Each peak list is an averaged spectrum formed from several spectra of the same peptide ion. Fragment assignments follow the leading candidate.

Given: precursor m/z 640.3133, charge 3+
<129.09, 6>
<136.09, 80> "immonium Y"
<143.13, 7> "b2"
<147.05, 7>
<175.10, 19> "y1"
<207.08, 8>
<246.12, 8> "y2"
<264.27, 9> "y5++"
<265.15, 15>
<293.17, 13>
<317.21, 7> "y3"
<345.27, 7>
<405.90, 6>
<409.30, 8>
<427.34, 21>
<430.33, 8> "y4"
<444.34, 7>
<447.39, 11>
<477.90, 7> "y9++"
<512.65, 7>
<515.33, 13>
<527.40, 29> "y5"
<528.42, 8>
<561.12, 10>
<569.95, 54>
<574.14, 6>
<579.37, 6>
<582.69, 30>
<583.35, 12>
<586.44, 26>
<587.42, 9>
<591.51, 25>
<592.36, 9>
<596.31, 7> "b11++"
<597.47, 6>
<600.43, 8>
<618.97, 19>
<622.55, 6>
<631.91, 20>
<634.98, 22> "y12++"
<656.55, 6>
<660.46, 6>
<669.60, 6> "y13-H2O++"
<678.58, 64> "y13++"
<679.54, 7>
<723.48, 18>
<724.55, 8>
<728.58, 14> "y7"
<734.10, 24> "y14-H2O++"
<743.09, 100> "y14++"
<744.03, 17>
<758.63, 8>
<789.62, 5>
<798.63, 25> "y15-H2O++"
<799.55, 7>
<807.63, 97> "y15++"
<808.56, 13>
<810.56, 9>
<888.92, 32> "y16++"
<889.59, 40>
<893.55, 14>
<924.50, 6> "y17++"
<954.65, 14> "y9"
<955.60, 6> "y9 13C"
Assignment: AAYEESGRTPESNPLAAR, 99%
Elemental formula: C80H127N25O30
Matched intensity: 52%
Cleavages seen: 13 of 17

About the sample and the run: Sample from Zea mays. These are HCD spectra. Low-resolution MS/MS; allow 0.5 m/z on fragment masses.